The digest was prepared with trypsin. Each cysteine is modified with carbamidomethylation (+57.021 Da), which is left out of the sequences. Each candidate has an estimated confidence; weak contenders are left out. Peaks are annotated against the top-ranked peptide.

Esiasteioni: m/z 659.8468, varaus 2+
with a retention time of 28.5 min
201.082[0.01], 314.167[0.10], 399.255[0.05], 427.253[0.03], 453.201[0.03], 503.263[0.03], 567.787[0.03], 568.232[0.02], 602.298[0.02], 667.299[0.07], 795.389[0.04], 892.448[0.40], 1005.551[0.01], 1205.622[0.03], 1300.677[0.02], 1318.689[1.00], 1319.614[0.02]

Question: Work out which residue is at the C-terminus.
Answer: The residue is arginine (R).

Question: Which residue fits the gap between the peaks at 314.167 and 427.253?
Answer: The interval measures 113.086 and matches leucine or isoleucine (L/I), residue mass 113.084.

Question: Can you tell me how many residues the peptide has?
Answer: Length: 11 residues.

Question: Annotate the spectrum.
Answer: {"453.201": "y3 +YDR", "568.232": "y4 +D", "667.299": "y5 +V", "795.389": "y6 +K", "892.448": "y7 +P", "1005.551": "y8 +I", "503.263": "y8++", "567.787": "y9++ +E", "1205.622": "y10 +A", "314.167": "b3 +LAE", "427.253": "b4 +I", "399.255": "a4", "1318.689": "parent"}

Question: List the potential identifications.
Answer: LAEIPKVDYDR (99%)

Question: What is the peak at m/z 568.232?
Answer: That's y4 at m/z 568.232, in other words the last 4 residues (DYDR), charge 1+.

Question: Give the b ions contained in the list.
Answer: b3 and b4.

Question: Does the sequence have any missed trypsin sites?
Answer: 1 in total, after K6.